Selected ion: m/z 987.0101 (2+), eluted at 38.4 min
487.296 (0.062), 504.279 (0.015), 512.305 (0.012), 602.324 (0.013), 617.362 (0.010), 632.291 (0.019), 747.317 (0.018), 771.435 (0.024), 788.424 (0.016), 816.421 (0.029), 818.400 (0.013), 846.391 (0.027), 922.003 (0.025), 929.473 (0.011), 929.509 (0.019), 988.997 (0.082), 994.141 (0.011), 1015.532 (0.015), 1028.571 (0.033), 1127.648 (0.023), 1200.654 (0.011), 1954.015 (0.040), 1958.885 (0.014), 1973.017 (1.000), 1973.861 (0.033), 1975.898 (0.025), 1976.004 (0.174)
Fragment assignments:
487.296,y4
602.324,y5
816.421,y7
929.509,y8
1028.571,y9
1127.648,y10
632.291,b6
747.317,b7
846.391,b8
1973.017,parent
What it could be:
* STSQEVDVVVLDVDPSKR [probable]
Modified residues: none
Elemental formula: C83H141N23O32
Theoretical neutral mass: 1972.0113 Da
Matched intensity: 70%
From protein: 30S ribosomal protein S1 (CCNA_03702, A0A0H3CCW5)
Position in protein: 333-350
Observed mass: 1972.006 Da
Specificity: one end was not made by the enzyme
Residues whose order the peaks leave open: S1-V6, D12-V13, P15-R18

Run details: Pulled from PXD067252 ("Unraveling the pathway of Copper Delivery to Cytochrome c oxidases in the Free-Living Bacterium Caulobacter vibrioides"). Species sampled: Caulobacter vibrioides NA1000. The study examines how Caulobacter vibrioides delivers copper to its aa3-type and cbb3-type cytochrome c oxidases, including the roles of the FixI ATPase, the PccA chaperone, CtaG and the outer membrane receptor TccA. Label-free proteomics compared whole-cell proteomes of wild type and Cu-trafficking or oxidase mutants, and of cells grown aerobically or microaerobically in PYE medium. Recorded for this sample: strain: NA1000; material: whole cells. Cleaved with trypsin. The experiment used timsTOF Pro as its mass spectrometer.